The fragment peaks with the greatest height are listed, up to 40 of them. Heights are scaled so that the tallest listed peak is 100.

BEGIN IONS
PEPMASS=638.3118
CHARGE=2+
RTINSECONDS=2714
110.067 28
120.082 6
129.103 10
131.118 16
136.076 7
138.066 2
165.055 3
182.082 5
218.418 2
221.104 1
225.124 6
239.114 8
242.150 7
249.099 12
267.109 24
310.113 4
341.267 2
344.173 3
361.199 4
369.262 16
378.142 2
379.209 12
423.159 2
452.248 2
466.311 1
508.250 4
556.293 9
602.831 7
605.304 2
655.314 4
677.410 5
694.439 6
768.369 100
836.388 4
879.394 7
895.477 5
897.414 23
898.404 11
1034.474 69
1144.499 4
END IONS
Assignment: LQHEPDRAFY
Reliability: 99%
Molecular formula: C58H82N16O17 | Calculated monoisotopic mass: 1274.6044 Da | Precursor error: +3.7 ppm | Cleavages seen: 6 of 9 | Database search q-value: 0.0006 | Organism: Homo sapiens | Measured neutral mass: 1274.609 Da | Stretches of unproven order: L1-Q2, R7-F9
Fragment assignments:
| m/z | ion |
|---|---|
| 120.082 | imm(F) |
| 136.076 | imm(Y) |
| 182.082 | y1 |
| 225.124 | b2-NH3 |
| 239.114 | internal-HE-CO |
| 242.150 | b2 |
| 249.099 | internal-HE-H2O |
| 267.109 | internal-HE |
| 361.199 | b3-H2O |
| 379.209 | b3 |
| 508.250 | b4 |
| 556.293 | y4 |
| 605.304 | b5 |
| 768.369 | y6 |
| 879.394 | y7-H2O |
| 897.414 | y7 |
| 1034.474 | y8 |

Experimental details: Taxonomy: Homo sapiens. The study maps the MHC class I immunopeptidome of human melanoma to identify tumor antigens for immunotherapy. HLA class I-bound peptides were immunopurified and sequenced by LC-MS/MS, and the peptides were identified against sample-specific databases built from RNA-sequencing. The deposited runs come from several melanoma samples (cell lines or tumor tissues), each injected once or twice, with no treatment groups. Recorded for this sample: extract: MHC class I immunoprecipitated peptides. Digestion protocol: none (no protease). The instrument in this experiment was orbitrap.